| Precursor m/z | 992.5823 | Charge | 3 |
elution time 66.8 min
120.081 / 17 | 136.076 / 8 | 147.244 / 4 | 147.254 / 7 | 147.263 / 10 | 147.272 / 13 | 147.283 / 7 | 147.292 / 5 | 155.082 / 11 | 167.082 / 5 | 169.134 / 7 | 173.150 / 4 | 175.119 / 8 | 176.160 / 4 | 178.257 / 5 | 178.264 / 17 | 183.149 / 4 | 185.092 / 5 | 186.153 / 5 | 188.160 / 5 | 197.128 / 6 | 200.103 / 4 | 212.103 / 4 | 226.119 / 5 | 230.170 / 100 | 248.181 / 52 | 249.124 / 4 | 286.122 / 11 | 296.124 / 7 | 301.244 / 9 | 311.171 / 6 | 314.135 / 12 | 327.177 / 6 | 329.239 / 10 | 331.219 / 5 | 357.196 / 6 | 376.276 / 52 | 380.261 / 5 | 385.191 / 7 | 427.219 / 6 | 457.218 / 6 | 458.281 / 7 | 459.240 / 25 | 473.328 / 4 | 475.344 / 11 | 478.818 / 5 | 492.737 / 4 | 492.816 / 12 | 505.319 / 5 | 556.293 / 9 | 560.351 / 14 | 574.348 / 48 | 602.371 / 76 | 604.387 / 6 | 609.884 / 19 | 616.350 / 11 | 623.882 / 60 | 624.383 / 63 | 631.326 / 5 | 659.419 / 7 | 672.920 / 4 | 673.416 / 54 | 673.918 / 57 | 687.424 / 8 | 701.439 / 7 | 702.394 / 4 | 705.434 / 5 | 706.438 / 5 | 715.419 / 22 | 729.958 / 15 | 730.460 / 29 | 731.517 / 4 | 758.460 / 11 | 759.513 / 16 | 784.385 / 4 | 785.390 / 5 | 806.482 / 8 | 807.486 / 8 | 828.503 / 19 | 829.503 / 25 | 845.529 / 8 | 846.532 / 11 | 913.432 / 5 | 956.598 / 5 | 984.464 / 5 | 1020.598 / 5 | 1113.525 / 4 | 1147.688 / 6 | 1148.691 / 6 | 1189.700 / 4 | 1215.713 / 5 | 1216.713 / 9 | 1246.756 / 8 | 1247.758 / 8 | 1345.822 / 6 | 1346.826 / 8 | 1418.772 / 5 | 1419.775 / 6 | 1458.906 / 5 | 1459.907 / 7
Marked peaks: 376.276 (y1), 505.319 (y2), 602.371 (y3), 701.439 (y4), 758.460 (y5), 829.503 (y6), 1418.772 (y11), 331.219 (b1), 759.513 (b3), 380.261 (b3 2+), 492.816 (b5 2+), 1147.688 (b6), 574.348 (b6 2+), 1246.756 (b7), 623.882 (b7 2+), 1345.822 (b8), 673.416 (b8 2+), 1458.906 (b9), 729.958 (b9 2+), 731.517 (a3), 296.124 (internal PSE-H2O), 314.135 (internal PSE), 427.219 (internal PSEL), 136.076 (immonium Y), 230.170 (whole tag), 624.383 (b7 2+ isotope), 673.918 (b8 2+ isotope), 1148.691 (b6 isotope), 1247.758 (b7 isotope), 1346.826 (b8 isotope), 1419.775 (y11 isotope), 1459.907 (b9 isotope)
Match: [TMT6plex]-TAK[TMT6plex]PQYVVLVPSELYAGVPEK[TMT6plex]
How sure: firm
PTMs: a TMT 6/10/11-plex tag on the N-terminus, a TMT 6/10/11-plex tag on K3 and a TMT 6/10/11-plex tag on K21
Formula: C131[13C]12H230N27[15N]3O37
Precursor error: -3.4 ppm
Backbone bonds with an ion: 14 of 20
From protein: PZP, alpha-2-macroglobulin like (LOC100761806, A0A8C2MXY6)
Position in protein: 25-45
Organism: Cricetulus griseus
Neutral mass: 2974.725 Da
Termini: one end was not made by the enzyme
Stretches of unproven order: A2-K3, P4-Q5, P11-Y15

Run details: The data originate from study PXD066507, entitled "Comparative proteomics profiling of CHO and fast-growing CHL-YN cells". Material from Cricetulus griseus was analysed. Recorded for this sample: tmt channels: CHO-K1-IgG cells, CHL-YN-IgG cells, lung tissue (triplicates); fraction: 12. The peptides come from proteins digested with trypsin. Spectra were acquired by HCD fragmentation; the instrument was Orbitrap Fusion Lumos.